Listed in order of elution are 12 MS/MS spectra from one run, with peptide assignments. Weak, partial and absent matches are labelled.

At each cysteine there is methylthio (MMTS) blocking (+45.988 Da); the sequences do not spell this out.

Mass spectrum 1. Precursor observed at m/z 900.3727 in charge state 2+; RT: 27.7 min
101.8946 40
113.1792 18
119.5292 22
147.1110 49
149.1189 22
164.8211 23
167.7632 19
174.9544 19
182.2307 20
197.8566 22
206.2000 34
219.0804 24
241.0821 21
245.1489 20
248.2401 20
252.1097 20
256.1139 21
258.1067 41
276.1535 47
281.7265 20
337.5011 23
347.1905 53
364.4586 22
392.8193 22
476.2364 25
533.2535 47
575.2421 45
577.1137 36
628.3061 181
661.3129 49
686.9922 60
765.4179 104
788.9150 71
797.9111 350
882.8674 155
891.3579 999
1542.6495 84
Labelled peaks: none made
Possible sequences: unknown
Precursor neutral mass: 1798.731 Da

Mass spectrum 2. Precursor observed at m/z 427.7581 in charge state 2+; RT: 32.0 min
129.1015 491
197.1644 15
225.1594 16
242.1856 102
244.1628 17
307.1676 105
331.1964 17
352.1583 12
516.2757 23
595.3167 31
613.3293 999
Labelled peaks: 613.3293 -> y(5)+ | 307.1676 -> y(5)++ | 242.1856 -> b(2)+ +KL | 595.3167 -> b(5)+ +DTH | 129.1015 -> y(1)-H2O+ | 225.1594 -> b(2)-NH3+
Possible sequences:
1. KLDTHIK, 40%
2. none of these, 60%
Precursor neutral mass: 853.502 Da

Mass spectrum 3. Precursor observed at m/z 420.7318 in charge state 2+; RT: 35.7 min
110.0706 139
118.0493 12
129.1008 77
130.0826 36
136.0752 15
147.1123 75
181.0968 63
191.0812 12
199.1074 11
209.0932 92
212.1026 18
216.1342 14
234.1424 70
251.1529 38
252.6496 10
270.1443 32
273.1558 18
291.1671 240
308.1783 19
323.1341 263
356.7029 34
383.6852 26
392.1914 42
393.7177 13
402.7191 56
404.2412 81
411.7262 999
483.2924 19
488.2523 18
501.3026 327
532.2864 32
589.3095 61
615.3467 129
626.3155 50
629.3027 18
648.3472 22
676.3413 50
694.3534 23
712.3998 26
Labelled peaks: 147.1123 -> y(1)+ +K | 234.1424 -> y(2)+ +S | 291.1671 -> y(3)+ +G | 501.3026 -> y(5)+ +PL | 251.1529 -> y(5)++ | 615.3467 -> y(6)+ +N | 308.1783 -> y(6)++ | 712.3998 -> y(7)+ +P | 356.7029 -> y(7)++ | 694.3534 -> b(7)+ | 129.1008 -> y(1)-H2O+ | 216.1342 -> y(2)-H2O+ | 273.1558 -> y(3)-H2O+ | 483.2924 -> y(5)-H2O+ | 209.0932 -> b(2)-NH3+ | 323.1341 -> b(3)-NH3+ | 532.2864 -> b(5)-H2O+ | 589.3095 -> b(6)-H2O+ | 676.3413 -> b(7)-H2O+ | 411.7262 -> p-H2O++ | 212.1026 -> internal PN
Possible sequences:
1. QPNPLGSK, 90%
Precursor neutral mass: 839.449 Da; Order not fixed by the main ion series: P4-L5

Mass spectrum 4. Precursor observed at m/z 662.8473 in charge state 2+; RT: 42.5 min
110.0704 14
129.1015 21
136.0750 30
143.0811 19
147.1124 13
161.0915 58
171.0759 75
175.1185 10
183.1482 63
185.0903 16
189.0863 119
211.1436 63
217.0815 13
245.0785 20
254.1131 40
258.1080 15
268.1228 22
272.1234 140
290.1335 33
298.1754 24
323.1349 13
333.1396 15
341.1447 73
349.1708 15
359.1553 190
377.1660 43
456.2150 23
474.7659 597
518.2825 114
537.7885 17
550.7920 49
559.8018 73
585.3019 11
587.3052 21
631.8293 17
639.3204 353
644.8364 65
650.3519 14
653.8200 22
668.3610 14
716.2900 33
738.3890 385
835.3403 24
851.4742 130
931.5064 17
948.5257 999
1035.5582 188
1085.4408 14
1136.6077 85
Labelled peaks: 147.1124 -> y(1)+ +K | 948.5257 -> y(8)+ | 474.7659 -> y(8)++ | 1035.5582 -> y(9)+ +S | 518.2825 -> y(9)++ | 1136.6077 -> y(10)+ +T | 189.0863 -> b(2)+ +TS | 290.1335 -> b(3)+ +T | 377.1660 -> b(4)+ +S | 129.1015 -> y(1)-H2O+ | 931.5064 -> y(8)-NH3+ | 559.8018 -> y(10)-H2O++ | 171.0759 -> b(2)-H2O+ | 272.1234 -> b(3)-H2O+ | 359.1553 -> b(4)-H2O+ | 161.0915 -> a(2)+ | 349.1708 -> a(4)+
Possible sequences:
1. TSTSMTATQRIK, 75%
2. none of these, 25%
Precursor neutral mass: 1323.680 Da

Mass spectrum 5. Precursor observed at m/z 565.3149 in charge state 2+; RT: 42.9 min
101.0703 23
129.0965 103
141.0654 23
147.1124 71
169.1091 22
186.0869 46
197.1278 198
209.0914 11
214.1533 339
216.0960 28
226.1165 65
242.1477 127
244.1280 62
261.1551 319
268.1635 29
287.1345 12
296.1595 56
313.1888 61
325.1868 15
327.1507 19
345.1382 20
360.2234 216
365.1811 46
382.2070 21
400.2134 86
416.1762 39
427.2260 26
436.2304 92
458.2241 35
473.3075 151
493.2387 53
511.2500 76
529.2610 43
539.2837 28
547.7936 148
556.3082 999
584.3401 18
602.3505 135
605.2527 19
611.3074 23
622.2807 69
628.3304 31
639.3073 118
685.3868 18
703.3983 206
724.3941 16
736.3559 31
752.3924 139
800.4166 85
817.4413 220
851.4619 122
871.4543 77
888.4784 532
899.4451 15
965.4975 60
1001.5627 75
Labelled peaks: none made
Possible sequences: unassigned
Precursor neutral mass: 1128.615 Da

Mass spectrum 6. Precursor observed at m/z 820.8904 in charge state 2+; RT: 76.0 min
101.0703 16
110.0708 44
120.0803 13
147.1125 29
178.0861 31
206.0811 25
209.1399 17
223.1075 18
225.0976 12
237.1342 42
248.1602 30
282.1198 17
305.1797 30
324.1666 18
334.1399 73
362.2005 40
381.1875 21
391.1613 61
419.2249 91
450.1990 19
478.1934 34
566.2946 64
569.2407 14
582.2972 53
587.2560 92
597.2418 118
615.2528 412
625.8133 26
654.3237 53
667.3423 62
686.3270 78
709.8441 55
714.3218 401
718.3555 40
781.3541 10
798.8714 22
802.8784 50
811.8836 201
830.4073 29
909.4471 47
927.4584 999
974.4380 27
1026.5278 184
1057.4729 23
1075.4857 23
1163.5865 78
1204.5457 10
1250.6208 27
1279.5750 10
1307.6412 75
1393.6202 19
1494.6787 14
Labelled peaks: none made
Possible sequences: none found
Precursor neutral mass: 1639.766 Da

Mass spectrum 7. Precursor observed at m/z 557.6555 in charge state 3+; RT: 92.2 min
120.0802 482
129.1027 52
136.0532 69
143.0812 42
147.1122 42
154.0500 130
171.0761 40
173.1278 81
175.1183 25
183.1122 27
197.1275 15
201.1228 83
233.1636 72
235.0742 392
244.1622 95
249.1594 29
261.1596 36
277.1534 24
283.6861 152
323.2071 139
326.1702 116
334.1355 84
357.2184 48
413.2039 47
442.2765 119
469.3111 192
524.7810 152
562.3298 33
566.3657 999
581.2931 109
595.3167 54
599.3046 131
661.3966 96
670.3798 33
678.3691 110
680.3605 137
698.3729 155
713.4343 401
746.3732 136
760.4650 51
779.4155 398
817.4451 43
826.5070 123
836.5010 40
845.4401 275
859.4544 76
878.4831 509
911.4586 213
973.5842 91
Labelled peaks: none made
Possible sequences: unidentified
Precursor neutral mass: 1669.945 Da

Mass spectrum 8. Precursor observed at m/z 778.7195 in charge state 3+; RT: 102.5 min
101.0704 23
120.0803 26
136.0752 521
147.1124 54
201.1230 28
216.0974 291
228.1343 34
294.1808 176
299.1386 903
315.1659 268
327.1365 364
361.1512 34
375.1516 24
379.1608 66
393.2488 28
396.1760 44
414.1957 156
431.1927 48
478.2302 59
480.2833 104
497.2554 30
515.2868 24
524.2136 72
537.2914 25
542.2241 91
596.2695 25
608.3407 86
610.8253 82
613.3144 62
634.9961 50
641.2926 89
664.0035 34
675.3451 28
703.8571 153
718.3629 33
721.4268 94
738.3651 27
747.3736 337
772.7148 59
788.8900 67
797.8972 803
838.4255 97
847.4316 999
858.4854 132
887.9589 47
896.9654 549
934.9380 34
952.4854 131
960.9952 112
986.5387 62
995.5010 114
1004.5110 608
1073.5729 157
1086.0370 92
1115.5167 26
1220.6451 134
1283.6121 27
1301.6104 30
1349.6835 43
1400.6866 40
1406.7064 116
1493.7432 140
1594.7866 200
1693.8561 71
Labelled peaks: none made
Possible sequences: none found
Precursor neutral mass: 2333.137 Da

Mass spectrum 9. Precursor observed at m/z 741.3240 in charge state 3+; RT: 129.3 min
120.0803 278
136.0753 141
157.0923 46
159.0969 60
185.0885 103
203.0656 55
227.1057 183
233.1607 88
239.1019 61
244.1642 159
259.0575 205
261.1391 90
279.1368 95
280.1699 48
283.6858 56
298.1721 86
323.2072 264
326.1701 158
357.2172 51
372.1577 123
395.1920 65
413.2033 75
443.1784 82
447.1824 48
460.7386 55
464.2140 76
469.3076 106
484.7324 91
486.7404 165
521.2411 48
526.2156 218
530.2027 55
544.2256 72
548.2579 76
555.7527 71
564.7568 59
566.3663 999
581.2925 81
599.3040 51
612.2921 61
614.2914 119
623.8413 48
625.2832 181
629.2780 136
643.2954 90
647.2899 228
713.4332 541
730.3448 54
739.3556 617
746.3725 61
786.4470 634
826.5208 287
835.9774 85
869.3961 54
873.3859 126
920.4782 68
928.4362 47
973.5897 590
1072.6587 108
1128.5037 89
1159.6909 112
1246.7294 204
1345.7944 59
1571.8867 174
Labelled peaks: none made
Possible sequences: no peptide assigned
Precursor neutral mass: 2220.950 Da

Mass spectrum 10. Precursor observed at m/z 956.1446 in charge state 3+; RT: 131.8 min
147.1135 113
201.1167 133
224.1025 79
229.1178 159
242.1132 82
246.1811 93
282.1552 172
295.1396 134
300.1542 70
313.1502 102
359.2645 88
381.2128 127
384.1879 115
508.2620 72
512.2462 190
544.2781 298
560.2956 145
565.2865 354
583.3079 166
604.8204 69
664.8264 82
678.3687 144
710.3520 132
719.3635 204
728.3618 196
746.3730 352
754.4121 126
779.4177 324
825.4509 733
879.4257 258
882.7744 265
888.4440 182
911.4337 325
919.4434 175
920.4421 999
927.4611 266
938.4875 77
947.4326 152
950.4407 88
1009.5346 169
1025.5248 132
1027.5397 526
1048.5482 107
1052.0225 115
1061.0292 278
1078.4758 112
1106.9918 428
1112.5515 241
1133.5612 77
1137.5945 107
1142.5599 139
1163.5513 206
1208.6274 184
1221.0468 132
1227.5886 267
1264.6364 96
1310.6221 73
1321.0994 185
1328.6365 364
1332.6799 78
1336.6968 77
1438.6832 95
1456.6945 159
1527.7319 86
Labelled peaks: none made
Possible sequences: no confident match
Precursor neutral mass: 2865.412 Da

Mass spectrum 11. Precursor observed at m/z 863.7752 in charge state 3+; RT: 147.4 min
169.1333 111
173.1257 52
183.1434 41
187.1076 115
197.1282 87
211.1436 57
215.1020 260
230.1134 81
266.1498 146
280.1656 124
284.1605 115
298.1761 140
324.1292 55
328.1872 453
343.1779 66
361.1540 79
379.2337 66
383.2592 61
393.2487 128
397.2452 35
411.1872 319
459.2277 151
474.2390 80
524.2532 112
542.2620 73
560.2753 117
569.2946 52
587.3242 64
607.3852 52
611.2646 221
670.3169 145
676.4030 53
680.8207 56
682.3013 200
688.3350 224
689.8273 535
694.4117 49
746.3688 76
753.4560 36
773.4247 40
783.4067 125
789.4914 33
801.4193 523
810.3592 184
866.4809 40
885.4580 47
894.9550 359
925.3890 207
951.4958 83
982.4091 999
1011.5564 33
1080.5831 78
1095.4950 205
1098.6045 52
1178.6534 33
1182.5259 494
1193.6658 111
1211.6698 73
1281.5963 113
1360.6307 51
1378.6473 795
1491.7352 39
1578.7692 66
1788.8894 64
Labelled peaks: none made
Possible sequences: no reliable match
Precursor neutral mass: 2588.304 Da

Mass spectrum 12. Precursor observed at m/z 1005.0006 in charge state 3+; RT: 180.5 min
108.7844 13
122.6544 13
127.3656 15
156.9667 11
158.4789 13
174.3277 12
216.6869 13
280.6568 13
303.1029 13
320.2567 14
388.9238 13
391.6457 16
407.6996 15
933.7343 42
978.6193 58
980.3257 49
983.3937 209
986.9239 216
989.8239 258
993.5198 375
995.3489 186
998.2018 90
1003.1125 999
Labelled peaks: none made
Possible sequences: unassigned
Precursor neutral mass: 3011.980 Da

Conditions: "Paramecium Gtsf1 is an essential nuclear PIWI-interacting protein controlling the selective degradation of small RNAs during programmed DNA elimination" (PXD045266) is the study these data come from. Species of origin: Paramecium triaurelia. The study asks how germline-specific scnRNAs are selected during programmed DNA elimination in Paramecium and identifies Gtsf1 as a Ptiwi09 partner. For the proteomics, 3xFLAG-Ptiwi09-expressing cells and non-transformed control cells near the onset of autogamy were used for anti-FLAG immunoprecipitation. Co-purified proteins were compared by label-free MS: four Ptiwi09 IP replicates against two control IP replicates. Recorded for this sample: strain: 51; material: whole cells; time: about 1.5 h before onset of autogamy; extract: anti-FLAG immunoprecipitation. Enzymatic digestion was performed using trypsin. Mass spectrometer used: LTQ Orbitrap Elite.